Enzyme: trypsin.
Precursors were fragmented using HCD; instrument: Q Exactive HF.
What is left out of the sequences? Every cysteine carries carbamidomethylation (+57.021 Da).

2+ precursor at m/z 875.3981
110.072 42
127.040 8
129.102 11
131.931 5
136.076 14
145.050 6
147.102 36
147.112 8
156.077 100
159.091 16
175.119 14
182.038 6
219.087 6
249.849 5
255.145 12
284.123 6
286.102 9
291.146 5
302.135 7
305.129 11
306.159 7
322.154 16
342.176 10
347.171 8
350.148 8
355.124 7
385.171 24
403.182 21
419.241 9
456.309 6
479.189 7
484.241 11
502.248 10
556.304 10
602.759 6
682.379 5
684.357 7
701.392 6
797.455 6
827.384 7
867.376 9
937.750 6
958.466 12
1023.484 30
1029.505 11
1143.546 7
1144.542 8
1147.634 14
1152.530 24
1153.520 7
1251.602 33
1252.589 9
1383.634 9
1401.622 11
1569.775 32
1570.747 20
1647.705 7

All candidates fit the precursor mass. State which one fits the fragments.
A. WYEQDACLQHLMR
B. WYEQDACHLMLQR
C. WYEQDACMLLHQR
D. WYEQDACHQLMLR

WYEQDACLQHLMR, labeled A.

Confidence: 99%
Marked peaks:
110.072,Imm-H
136.076,Imm-Y
159.091,Imm-W
175.119,y1
306.159,y2
322.154,a2
350.148,b2
419.241,y3
479.189,b3
556.304,y4
684.357,y5
797.455,y6
1143.546,y9
1144.542,y9 iso1
1383.634,y11-17